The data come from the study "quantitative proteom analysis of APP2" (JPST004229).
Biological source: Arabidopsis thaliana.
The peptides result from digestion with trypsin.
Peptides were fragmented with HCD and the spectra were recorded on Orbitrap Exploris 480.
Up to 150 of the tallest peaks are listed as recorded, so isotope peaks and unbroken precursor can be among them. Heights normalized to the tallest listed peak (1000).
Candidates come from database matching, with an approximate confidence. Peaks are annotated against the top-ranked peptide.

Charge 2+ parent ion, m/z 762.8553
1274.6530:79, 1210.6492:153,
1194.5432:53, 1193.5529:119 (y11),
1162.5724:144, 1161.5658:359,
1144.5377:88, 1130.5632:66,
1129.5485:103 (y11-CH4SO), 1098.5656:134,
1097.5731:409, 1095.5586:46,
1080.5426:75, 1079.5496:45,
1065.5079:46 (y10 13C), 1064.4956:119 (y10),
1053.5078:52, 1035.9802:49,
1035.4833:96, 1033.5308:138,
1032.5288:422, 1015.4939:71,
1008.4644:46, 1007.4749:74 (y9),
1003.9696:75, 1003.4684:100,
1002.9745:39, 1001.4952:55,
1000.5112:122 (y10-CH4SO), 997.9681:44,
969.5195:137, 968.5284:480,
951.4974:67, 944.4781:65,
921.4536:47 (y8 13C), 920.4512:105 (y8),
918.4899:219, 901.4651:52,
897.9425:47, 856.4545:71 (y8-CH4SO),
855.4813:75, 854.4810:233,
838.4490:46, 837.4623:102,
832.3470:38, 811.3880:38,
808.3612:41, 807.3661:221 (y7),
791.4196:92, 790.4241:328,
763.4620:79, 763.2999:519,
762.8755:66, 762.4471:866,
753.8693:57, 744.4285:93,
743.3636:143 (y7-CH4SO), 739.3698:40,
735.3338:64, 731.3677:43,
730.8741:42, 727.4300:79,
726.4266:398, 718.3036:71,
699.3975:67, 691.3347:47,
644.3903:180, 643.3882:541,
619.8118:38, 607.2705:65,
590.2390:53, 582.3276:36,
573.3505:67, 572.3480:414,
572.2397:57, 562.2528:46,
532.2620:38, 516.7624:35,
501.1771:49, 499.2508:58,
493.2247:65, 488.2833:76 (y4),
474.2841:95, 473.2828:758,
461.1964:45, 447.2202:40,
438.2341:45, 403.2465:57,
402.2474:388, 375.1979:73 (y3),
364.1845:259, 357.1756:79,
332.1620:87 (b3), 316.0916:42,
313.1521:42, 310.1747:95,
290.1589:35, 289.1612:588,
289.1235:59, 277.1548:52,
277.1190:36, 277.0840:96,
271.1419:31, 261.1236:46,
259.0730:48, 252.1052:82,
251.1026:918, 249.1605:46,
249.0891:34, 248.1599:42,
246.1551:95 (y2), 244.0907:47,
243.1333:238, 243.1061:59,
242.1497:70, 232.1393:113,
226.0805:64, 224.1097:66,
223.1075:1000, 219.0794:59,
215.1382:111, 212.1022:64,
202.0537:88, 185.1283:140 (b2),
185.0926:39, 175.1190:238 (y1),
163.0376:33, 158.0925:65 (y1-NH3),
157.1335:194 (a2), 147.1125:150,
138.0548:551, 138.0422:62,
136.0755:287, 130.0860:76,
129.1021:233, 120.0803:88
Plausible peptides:
- AIM[Oxidation]EGSLGM[Oxidation]DLEAR | 0.90
Chemical formula: C61H105N17O24S2; Calculated monoisotopic mass: 1523.6960 Da; Precursor mass error: +0.0 ppm; Matched intensity: 11%; Bond coverage: 10 of 13; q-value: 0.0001; Order taken from the database: A1-I2, G8-D10
Likely co-fragmented peptide: SYLENQM[Oxidation]AVALGGR/2 at m/z 762.88, with 232.1393 -> y2, 251.1026 -> b2, 289.1612 -> y3, 364.1845 -> b3, 402.2474 -> y4, 473.2828 -> y5, 572.3480 -> y6, 607.2705 -> b5, 643.3882 -> y7, 735.3338 -> b6, 790.4241 -> y8, 1032.5288 -> y10, 1161.5658 -> y11, 1274.6530 -> y12